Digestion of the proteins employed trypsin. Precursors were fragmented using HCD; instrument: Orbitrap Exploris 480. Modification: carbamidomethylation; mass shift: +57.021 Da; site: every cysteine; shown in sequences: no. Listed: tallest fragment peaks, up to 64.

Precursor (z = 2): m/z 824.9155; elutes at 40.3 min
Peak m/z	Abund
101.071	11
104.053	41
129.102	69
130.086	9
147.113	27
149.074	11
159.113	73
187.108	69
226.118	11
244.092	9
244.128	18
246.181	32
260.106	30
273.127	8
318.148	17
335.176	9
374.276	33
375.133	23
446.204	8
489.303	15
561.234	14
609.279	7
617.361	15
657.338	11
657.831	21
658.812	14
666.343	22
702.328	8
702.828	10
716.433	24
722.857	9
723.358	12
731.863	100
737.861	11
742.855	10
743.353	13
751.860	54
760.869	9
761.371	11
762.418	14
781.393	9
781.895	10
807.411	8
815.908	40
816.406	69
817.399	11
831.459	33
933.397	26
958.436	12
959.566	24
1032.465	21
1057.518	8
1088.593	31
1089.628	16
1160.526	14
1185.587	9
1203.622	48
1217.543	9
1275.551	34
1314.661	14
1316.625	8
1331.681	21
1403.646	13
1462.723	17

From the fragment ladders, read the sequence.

Neutral mass 1647.816 Da (precursor m/z 824.9155, 2+).

y series, read from the C-terminus, starting from water plus a proton (19.018):
y1 147.113: +128.095 = K
y2 246.181: +99.068 = V
y3 374.276: +128.095 = K
y4 489.303: +115.027 = D
y5 617.361: +128.058 = Q
y6 716.433: +99.072 = V
y7 831.459: +115.026 = D
y9 1088.593: +257.134 = possibly A + W, or E + K, or R + T
y10 1203.622: +115.029 = D
y11 1331.681: +128.059 = Q
y12 1462.723: +131.042 = M
Beyond the last y ion, up to the whole peptide (MH+): 186.10 = possibly S + V

b series (read from the N-terminus; start 1.007, a proton):
b2 187.108: +186.101 = possibly S + V
b3 318.148: +131.040 = M
b4 446.204: +128.056 = Q
b5 561.234: +115.030 = D
b? 933.397: +372.163 = a mass that would fit W + W
b? 1032.465: +99.068 = V
b? 1160.526: +128.061 = Q
b? 1275.551: +115.025 = D
b? 1403.646: +128.095 = K
Remaining mass between the last b ion and MH+ - H2O: 227.17 = possibly K + V

From these steps alone: [186.101]MQD[257.134]DVQDKVK.

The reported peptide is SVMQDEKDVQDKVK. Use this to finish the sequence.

186.101: SV, 186.100 by calculation
257.134: EK, 257.138 by calculation
Whole peptide: calculated 1647.814 Da, measured 1647.816.

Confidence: secure
Identified fragments: 731.863: y12(2+), 159.113: a2, 187.108: b2, 816.406: prec-NH3(2+), 129.102: y1-H2O, 751.860: b13(2+), 1203.622: y10, 104.053: imm M, 815.908: prec-H2O(2+), 1275.551: b11, 374.276: y3, 831.459: y7, 246.181: y2, 1088.593: y9, 260.106: MQ internal, 147.113: y1, 933.397: b8, 716.433: y6, 375.133: MQD internal, 666.343: y11(2+), 1032.465: b9, 657.831: y11-NH3(2+), 1331.681: y11, 244.128: KD internal, 1462.723: y12, 318.148: b3, 617.361: y5, 489.303: y4, 1160.526: b10, 1314.661: y11-NH3, 561.234: b5, 1403.646: b12, 743.353: b13-NH3(2+), 723.358: y12-H2O(2+) isotope, 657.338: y11-H2O(2+), 101.071: imm Q, 742.855: b13-H2O(2+), 702.828: b12(2+) isotope, 781.895: y13(2+) isotope, 722.857: y12-H2O(2+), 781.393: y13(2+), 244.092: QD internal, 130.086: y1-NH3, 702.328: b12(2+), 446.204: b4